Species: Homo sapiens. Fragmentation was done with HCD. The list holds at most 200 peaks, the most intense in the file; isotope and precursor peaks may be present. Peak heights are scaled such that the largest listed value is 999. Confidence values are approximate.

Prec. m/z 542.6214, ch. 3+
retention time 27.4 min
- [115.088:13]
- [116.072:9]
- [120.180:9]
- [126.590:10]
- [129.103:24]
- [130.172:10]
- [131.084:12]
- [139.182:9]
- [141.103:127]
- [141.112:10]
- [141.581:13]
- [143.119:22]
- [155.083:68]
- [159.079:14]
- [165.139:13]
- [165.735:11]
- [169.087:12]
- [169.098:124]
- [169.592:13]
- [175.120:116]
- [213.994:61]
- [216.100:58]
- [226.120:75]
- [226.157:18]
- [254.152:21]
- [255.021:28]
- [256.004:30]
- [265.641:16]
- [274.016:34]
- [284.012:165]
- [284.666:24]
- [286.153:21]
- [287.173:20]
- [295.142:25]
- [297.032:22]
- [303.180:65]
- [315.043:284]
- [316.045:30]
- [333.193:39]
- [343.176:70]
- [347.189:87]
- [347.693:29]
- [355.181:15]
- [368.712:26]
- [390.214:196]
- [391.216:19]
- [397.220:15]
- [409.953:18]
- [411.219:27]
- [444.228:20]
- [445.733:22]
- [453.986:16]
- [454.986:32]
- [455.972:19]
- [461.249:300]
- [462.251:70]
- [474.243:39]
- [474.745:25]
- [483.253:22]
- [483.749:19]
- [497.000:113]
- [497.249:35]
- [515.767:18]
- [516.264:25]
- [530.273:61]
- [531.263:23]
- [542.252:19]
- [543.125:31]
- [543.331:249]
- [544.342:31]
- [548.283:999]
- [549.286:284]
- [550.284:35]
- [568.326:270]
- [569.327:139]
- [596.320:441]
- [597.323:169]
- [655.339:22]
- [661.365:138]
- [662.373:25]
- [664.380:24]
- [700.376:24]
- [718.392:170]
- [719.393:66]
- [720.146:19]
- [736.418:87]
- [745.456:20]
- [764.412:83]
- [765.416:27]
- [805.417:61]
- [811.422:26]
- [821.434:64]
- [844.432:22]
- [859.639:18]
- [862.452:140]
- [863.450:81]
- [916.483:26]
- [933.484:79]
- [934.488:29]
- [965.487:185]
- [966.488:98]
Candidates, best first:
  GERPGVPAGSGLSASQR | 99%
Mods: none | Formula: C66H112N24O24 | Matched intensity: 76% | Protein match: Guided entry of tail-anchored proteins factor CAMLG (CAMLG, P49069) | Protein positions: 11-27 | Taxon: Homo sapiens | Measured neutral mass: 1624.842 Da | Order not shown by the fragments: G1-R3, P4-G5
Ions assigned:
548.283  y5
596.320  b6
461.249  y4
549.286  y5 13C
568.326  a6
390.214  y3
965.487  b11
718.392  y7
597.323  b6 13C
862.452  y9
569.327  a6 13C
661.365  y6
141.103  PA-CO internal
169.098  PA internal
175.120  y1
966.488  b11 13C
347.189  b7 2+
736.418  a8
764.412  b8
863.450  y9 13C
933.484  y10
226.120  PAG internal
343.176  b3
462.251  y4 13C
155.083  PG internal
719.393  y7 13C
303.180  y2
821.434  b9
530.273  y5-H2O
805.417  y8
216.100  SQ internal
474.243  b11-H2O 2+
497.249  b5
550.284  y5 13C2
347.693  b7 2+ 13C
934.488  y10 13C
411.219  b9 2+
765.416  b8 13C
474.745  b11-H2O 2+ 13C
662.373  y6 13C
700.376  y7-H2O
531.263  y5-NH3
844.432  y9-H2O
483.253  b11 2+
445.733  b10-H2O 2+
286.153  y2-NH3
254.152  PGV internal
444.228  y4-NH3
391.216  y3 13C
515.767  y11 2+
265.641  y5-H2O 2+
159.079  a2